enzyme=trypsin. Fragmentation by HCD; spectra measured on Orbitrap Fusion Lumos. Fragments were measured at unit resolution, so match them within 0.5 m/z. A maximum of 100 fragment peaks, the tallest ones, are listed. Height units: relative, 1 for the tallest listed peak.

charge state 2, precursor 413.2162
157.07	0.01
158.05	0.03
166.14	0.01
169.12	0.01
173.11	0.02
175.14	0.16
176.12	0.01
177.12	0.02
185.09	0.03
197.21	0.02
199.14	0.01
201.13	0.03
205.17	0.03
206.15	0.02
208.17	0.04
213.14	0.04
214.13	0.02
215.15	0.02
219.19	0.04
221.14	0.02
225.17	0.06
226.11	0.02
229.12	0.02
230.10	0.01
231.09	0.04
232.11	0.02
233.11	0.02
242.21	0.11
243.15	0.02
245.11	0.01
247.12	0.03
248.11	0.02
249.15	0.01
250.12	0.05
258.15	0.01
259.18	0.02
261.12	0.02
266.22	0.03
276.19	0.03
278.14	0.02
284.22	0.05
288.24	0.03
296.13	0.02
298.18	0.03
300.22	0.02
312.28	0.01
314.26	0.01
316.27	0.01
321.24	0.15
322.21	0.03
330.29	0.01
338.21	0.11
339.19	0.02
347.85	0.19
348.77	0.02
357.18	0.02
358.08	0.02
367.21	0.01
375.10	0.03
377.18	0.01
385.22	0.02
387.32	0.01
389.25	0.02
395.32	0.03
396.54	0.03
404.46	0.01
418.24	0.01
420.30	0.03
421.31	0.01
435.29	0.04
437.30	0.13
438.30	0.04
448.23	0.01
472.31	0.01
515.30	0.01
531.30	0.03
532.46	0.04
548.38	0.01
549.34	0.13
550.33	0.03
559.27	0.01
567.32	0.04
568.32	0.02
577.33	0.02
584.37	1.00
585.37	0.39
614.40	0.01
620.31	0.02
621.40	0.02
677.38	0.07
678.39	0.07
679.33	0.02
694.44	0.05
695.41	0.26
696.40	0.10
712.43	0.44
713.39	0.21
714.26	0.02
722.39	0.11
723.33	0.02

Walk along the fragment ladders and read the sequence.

Precursor m/z 413.2162 at 2+ works out to 824.418 Da neutral mass.

y series, reading in from the C-terminus, initial value water plus a proton (19.018):
y1 175.14: +156.12 = R
y2 322.21: +147.07 = F
y3 437.30: +115.09 = D
y4 584.37: +147.07 = F
y(n) 712.43: +128.06 = a mass that would fit K/Q, or A + G
MH+ minus the last y ion: 113.00 = L/I

Together the steps give L(128.06 Da)FDFR, with each open stretch written as its mass. Leu and Ile weigh the same, so both are written L.

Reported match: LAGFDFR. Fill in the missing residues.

128.06 = AG (calculated 128.059)
Total: 824.418 Da calculated, 824.418 Da from the precursor.

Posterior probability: 0.99
Labelled peaks:
  175.14 y1
  242.21 b3
  321.24 y5(2+)
  322.21 y2
  347.85 y6-18(2+)
  420.30 y3-17
  437.30 y3
  438.30 y3+i
  567.32 y4-17
  568.32 y4-17+i
  584.37 y4
  585.37 y4+i
  694.44 y6-18
  695.41 y6-17
  696.40 y6-17+i
  712.43 y6
  713.39 y6+i